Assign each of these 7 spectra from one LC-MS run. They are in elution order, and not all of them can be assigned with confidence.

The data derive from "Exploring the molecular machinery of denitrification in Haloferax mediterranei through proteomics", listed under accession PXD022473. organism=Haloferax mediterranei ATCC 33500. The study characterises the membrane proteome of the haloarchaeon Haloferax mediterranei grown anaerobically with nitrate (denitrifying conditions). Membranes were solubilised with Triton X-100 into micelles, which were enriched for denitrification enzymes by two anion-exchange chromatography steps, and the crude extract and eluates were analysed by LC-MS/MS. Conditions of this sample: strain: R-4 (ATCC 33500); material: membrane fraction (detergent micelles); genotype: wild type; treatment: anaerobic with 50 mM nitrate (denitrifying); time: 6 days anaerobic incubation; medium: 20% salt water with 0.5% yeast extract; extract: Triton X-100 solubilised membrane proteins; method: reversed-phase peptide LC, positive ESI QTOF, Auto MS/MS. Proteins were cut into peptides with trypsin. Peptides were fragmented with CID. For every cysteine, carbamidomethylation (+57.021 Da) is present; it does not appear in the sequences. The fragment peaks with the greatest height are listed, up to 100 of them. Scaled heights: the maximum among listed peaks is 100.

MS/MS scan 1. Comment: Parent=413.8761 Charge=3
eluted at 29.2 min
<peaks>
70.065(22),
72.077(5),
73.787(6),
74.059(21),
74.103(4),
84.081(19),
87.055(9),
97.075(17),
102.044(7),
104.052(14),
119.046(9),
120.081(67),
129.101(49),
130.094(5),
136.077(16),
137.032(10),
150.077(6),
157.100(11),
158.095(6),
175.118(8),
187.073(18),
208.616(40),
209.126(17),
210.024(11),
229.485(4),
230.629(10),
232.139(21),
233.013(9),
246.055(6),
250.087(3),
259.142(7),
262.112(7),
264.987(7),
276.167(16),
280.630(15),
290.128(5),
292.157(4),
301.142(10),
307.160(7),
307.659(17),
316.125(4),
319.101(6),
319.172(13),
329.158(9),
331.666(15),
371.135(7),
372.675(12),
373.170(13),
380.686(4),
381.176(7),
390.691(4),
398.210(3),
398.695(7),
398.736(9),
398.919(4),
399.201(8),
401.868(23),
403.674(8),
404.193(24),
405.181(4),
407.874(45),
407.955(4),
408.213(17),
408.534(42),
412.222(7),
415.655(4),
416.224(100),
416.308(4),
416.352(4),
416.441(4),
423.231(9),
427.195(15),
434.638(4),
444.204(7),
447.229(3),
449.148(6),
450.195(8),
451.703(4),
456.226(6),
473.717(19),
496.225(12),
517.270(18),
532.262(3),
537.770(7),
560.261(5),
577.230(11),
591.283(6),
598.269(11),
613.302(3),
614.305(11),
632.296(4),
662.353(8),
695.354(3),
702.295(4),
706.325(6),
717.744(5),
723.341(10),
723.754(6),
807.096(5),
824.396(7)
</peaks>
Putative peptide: FKGEFNTPSGR
How sure: 0.99
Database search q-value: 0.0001; Order not shown by the fragments: F1-K2, G3-N6
Peak identities: 175.118 y1, 232.139 y2, 319.172 y3, 416.224 y4, 208.616 y4(2+), 517.270 y5, 259.142 y5(2+), 276.167 b2, 723.341 b6, 824.396 b7, 158.095 y1-17, 398.210 y4-18, 399.201 y4-17, 613.302 y6-18, 307.160 y6-18(2+), 380.686 y7-18(2+), 381.176 y7-17(2+), 473.717 y9-18(2+), 537.770 y10-18(2+), 591.283 b5-18, 706.325 b6-17, 404.193 b7-17(2+), 496.225 b9-17(2+), 695.354 a6, 407.874 precursor-18(3+), 70.065 imm(P), 74.059 imm(T), 84.081 imm(K-17), 87.055 imm(N), 120.081 imm(F)

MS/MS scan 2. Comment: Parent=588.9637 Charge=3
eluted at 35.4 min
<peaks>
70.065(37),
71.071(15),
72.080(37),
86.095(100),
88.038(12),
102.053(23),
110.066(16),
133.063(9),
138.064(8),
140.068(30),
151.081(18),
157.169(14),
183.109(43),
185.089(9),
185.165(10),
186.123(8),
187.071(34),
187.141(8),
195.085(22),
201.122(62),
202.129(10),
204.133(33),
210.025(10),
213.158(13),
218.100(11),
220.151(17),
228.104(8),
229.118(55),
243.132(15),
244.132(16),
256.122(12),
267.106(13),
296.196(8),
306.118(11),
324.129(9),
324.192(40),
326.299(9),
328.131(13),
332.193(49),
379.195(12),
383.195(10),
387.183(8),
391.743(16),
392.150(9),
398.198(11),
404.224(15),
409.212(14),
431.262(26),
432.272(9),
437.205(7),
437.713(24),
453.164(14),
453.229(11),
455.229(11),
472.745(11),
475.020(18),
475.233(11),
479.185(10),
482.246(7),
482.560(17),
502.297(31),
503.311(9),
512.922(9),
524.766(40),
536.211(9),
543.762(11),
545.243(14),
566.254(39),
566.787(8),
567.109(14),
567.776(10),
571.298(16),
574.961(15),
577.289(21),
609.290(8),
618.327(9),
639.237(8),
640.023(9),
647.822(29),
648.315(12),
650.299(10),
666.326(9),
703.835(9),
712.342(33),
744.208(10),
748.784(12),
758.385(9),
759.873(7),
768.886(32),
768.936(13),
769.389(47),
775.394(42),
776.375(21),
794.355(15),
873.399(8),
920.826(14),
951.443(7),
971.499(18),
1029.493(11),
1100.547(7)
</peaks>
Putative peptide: EVIEGHEPVGESAVGAGK
How sure: 0.99
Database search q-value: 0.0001; Order not shown by the fragments: E1-V2, G5-H6, P8-V9, G10-S12, G15-A16, G17-K18
Peak identities: 204.133 y2, 332.193 y4, 431.262 y5, 502.297 y6, 775.394 y9, 971.499 y11, 1100.547 y12, 647.822 y14(2+), 712.342 y15(2+), 475.233 y15(3+), 768.886 y16(2+), 512.922 y16(3+), 229.118 b2, 794.355 b7, 186.123 y2-18, 379.195 y9-18(2+), 703.835 y15-17(2+), 759.873 y16-18(2+), 324.192 b3-18, 453.229 b4-18, 873.399 b8-18, 437.205 b8-18(2+), 1029.493 b10-18, 102.053 a1, 201.122 a2, 185.165 int(VI-28), 187.071 int(EG), 213.158 int(VI), 243.132 int(IE), 267.106 int(HE), 306.118 int(EGH-18), 324.129 int(EGH), 383.195 int(EPVG), 70.065 imm(P), 72.080 imm(V), 86.095 imm(L/I), 769.389 y16(2+) iso1

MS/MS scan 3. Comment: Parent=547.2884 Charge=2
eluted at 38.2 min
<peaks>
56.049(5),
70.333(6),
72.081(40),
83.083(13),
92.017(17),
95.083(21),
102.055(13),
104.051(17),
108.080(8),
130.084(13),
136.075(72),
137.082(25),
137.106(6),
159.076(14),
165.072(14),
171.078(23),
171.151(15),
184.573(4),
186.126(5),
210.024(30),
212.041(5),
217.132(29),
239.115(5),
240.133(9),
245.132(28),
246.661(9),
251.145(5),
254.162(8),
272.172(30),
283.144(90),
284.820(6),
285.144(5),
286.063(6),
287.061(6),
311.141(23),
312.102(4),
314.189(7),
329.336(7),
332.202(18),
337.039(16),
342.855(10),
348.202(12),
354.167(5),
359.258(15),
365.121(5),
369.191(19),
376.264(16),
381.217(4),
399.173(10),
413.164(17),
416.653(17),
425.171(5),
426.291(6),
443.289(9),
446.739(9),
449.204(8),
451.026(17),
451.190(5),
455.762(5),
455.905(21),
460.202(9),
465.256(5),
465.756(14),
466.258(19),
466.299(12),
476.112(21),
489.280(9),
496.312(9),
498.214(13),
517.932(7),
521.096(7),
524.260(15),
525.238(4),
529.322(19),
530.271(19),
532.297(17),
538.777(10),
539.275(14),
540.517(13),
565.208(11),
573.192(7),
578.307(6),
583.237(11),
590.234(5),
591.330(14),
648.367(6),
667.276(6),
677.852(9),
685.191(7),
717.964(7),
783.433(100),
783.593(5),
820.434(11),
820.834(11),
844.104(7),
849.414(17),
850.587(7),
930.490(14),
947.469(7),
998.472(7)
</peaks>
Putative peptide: YFGETHVLK
How sure: 0.80
Peak identities: 783.433 y7, 930.490 y8, 465.756 y8(2+), 311.141 b2, 947.469 b8, 130.084 y1-17, 283.144 a2, 538.777 precursor-17(2+), 72.081 imm(V), 102.055 imm(E), 136.075 imm(Y)

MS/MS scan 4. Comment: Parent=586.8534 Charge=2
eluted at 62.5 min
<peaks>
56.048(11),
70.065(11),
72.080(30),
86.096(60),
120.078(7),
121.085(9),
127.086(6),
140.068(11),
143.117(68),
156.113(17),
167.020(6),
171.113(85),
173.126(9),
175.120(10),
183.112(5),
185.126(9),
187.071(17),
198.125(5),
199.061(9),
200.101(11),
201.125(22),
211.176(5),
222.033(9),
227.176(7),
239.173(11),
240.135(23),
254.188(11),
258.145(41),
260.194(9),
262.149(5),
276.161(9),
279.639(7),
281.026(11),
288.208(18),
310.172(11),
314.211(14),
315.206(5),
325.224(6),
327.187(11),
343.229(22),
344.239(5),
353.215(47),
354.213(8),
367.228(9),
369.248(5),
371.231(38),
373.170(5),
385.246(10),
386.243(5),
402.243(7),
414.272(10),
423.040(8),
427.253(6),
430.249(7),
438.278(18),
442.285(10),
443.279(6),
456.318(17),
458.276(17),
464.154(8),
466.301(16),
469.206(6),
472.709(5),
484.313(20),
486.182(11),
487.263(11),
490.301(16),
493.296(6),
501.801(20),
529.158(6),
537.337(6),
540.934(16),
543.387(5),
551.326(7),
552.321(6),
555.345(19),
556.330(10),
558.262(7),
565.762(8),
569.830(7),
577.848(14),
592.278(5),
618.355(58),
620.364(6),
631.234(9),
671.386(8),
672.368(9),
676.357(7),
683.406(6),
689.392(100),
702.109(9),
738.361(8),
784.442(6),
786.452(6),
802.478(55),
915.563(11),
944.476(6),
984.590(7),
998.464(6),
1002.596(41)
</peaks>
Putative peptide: AVSLLAQTTLR
How sure: 0.99
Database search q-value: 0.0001; Order not shown by the fragments: none
Peak identities: 175.120 y1, 288.208 y2, 490.301 y4, 618.355 y5, 689.392 y6, 802.478 y7, 915.563 y8, 1002.596 y9, 501.801 y9(2+), 551.326 y10(2+), 171.113 b2, 258.145 b3, 371.231 b4, 484.313 b5, 555.345 b6, 683.406 b7, 784.442 b8, 671.386 y6-18, 672.368 y6-17, 984.590 y9-18, 493.296 y9-17(2+), 240.135 b3-18, 353.215 b4-18, 466.301 b5-18, 537.337 b6-18, 143.117 a2, 456.318 a5, 577.848 precursor-18(2+), 183.112 int(SL-18), 200.101 int(AQ), 201.125 int(SL), 227.176 int(LL), 385.246 int(SLLA), 72.080 imm(V), 86.096 imm(L/I)

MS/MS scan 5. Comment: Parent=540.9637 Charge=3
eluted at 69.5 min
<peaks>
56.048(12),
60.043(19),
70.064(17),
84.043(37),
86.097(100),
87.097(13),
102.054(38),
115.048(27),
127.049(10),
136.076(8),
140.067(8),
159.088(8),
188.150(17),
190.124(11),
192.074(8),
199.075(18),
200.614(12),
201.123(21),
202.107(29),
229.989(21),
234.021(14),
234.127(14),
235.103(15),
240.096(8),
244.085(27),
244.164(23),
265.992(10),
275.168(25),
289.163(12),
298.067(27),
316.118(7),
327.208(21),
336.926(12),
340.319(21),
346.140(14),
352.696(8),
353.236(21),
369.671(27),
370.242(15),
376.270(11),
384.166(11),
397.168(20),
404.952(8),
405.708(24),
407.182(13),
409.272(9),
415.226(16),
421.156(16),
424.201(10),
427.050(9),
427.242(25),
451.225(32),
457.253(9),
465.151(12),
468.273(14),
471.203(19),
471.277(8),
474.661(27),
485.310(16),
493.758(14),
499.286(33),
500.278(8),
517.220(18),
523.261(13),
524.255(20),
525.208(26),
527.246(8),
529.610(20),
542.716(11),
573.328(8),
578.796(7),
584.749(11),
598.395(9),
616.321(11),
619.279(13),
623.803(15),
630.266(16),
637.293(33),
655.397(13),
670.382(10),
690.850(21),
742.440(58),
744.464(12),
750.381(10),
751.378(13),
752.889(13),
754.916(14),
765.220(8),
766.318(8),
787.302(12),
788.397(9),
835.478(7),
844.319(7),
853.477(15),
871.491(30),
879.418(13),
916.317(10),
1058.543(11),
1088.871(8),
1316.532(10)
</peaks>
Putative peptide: AHLEDALESGIQLPK
How sure: 0.90
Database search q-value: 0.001; Order not shown by the fragments: A1-E4, D5-A6, S9-G10, Q12-L13, P14-K15
Peak identities: 244.164 y2, 485.310 y4, 598.395 y5, 742.440 y7, 871.491 y8, 451.225 b4, 637.293 b6, 750.381 b7, 879.418 b8, 468.273 y4-17, 853.477 y8-18, 427.242 y8-18(2+), 619.279 b6-18, 623.803 b12-18(2+), 70.064 imm(P), 86.097 imm(L/I), 102.054 imm(E)

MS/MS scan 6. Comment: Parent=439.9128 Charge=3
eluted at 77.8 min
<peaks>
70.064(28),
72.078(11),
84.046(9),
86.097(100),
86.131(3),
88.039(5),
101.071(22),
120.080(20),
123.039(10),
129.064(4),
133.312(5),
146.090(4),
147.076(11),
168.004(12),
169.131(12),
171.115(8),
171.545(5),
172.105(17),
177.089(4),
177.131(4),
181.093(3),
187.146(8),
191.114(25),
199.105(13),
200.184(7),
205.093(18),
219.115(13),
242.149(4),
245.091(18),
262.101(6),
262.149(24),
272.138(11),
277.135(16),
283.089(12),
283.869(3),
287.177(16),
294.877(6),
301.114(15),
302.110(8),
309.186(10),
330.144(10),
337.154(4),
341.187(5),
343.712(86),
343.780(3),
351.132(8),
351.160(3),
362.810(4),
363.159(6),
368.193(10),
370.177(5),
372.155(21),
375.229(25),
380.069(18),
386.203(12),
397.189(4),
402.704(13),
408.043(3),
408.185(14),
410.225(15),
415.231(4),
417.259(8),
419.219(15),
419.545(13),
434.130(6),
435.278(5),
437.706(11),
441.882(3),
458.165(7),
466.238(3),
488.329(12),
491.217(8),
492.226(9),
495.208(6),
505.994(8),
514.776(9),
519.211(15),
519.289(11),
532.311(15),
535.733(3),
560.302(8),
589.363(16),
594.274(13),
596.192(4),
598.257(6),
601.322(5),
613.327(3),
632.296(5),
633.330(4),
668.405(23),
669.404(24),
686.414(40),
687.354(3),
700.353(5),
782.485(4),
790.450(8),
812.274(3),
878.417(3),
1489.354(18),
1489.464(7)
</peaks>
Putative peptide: AFGDQIPTLLSR
How sure: 0.98
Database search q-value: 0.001; Order not shown by the fragments: A1-F2, G3-Q5, T8-L9, S11-R12
Peak identities: 262.149 y2, 375.229 y3, 589.363 y5, 686.414 y6, 343.712 y6(2+), 219.115 b2, 519.211 b5, 632.296 b6, 668.405 y6-18, 669.404 y6-17, 782.485 y7-17, 191.114 a2, 301.114 int(GDQ), 70.064 imm(P), 86.097 imm(L/I), 88.039 imm(D), 101.071 imm(Q), 120.080 imm(F)

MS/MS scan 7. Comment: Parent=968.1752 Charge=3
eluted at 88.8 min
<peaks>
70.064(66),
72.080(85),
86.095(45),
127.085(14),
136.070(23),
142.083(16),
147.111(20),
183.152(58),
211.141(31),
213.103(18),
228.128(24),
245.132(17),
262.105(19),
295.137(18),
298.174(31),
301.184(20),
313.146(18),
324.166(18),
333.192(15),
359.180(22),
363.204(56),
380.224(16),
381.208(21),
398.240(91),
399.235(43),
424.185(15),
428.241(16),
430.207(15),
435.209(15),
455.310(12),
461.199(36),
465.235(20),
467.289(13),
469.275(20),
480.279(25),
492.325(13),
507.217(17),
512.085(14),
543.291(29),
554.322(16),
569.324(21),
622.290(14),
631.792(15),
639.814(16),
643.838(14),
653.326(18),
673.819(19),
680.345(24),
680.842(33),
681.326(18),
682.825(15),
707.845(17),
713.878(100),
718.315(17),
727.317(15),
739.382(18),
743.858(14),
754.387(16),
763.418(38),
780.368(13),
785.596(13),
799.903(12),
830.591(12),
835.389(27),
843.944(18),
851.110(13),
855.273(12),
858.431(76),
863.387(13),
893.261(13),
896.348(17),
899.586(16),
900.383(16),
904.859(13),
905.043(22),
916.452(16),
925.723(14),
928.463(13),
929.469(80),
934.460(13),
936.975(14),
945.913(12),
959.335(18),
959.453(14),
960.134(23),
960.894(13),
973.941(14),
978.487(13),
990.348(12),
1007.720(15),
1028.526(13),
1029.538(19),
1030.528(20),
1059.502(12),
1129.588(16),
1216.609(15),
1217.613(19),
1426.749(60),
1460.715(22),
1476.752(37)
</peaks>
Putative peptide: IMLNAPNPDPNTVVPLSTVAPEYAPPGK
How sure: 0.99
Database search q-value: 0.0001; Order not shown by the fragments: I1-M2, L3-A5, P6-N7, P8-V13, P15-L16, P21-Y23, P26-G27
Peak identities: 147.111 y1, 301.184 y3, 398.240 y4, 469.275 y5, 858.431 y8, 929.469 y9, 465.235 y9(2+), 1028.526 y10, 1129.588 y11, 1216.609 y12, 1426.749 y14, 713.878 y14(2+), 763.418 y15(2+), 245.132 b2, 543.291 b5, 754.387 b7, 1476.752 b14, 380.224 y4-18, 381.208 y4-17, 295.137 int(PNT-18), 298.174 int(PLS), 313.146 int(PNT), 430.207 int(MLNA), 461.199 int(APEY), 569.324 int(PLSTVA), 70.064 imm(P), 72.080 imm(V), 86.095 imm(L/I), 1217.613 y12 iso1